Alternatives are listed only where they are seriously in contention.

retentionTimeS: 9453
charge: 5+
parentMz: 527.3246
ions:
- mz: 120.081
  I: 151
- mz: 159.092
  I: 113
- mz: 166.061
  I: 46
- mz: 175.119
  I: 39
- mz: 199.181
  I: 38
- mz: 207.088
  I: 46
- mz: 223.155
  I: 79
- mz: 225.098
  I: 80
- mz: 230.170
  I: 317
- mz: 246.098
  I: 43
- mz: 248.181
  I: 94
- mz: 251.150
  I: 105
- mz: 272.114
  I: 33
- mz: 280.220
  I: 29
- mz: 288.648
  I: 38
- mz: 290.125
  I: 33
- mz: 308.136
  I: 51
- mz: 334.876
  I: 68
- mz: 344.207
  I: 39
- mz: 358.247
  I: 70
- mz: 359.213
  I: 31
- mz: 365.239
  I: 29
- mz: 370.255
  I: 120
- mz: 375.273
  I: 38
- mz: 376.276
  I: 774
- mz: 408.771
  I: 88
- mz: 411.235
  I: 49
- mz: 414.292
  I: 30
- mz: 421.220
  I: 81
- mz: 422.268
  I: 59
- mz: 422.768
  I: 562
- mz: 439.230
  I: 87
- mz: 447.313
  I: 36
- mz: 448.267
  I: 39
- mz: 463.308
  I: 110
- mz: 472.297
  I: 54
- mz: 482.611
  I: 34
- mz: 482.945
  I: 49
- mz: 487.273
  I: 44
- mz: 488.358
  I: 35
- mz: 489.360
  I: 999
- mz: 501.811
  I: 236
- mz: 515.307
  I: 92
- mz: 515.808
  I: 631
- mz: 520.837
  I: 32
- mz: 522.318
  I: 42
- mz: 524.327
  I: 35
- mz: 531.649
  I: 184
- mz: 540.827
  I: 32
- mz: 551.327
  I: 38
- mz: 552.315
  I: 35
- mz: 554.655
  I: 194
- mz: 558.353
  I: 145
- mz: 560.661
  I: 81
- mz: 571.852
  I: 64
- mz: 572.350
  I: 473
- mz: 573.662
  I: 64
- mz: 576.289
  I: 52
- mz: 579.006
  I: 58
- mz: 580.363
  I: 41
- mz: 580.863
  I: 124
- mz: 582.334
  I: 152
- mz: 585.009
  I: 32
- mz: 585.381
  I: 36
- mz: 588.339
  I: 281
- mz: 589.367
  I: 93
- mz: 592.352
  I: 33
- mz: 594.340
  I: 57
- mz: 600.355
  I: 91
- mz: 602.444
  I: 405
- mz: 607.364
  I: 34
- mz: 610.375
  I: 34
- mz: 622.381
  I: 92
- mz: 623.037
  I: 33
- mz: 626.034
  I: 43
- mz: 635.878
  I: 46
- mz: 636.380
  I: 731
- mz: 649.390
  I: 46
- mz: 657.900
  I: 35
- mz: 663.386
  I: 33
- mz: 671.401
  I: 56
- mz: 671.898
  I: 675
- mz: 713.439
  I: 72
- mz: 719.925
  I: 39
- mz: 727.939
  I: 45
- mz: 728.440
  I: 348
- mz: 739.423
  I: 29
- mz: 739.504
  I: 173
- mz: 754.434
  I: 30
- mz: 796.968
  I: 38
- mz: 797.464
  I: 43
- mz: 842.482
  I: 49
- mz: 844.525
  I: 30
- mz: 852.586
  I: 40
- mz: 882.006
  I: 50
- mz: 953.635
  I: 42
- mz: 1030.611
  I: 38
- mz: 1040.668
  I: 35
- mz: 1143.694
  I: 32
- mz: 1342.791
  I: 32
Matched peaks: 376.276 y1 +K[TMT6plex], 489.360 y2 +L, 602.444 y3 +L, 739.504 y4 +H, 370.255 y4++, 852.586 y5 +I, 953.635 y6 +T, 1040.668 y7 +S, 520.837 y7++, 589.367 y8++ +H, 358.247 b2++ +[TMT6plex]-K[TMT6plex]Q, 844.525 b3 +E, 422.768 b3++, 1030.611 b4 +W, 515.808 b4++, 1143.694 b5 +I, 572.350 b5++, 636.380 b6++ +Q, 1342.791 b7 +A, 671.898 b7++, 728.440 b8++ +I, 796.968 b9++ +H, 531.649 b9+++, 560.661 b10+++ +S, 594.340 b11+++ +T, 580.363 y8-H2O++, 663.386 b7-NH3++, 719.925 b8-NH3++, 882.006 b11-H2O++, 207.088 int. HS-H2O, 223.155 int. IH-CO, 225.098 int. HS, 251.150 int. IH, 439.230 int. IHST, 159.092 imm(W), 230.170 tag ion, 797.464 b9++ 13C
Peptide call: [TMT6plex]-K[TMT6plex]QEWIQAIHSTIHLLK[TMT6plex]
How sure: 99%
Alternative assignments: none
Intensity explained: 66%
Bond coverage: 14 of 15
Protein: Switch-associated protein 70 (SWAP70, Q9UH65)
Organism: Homo sapiens
Order not shown by the fragments: K1-Q2

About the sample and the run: The biological source of the sample is Homo sapiens. Protease: trypsin. The instrument in this experiment was Q Exactive; ions were fragmented by HCD.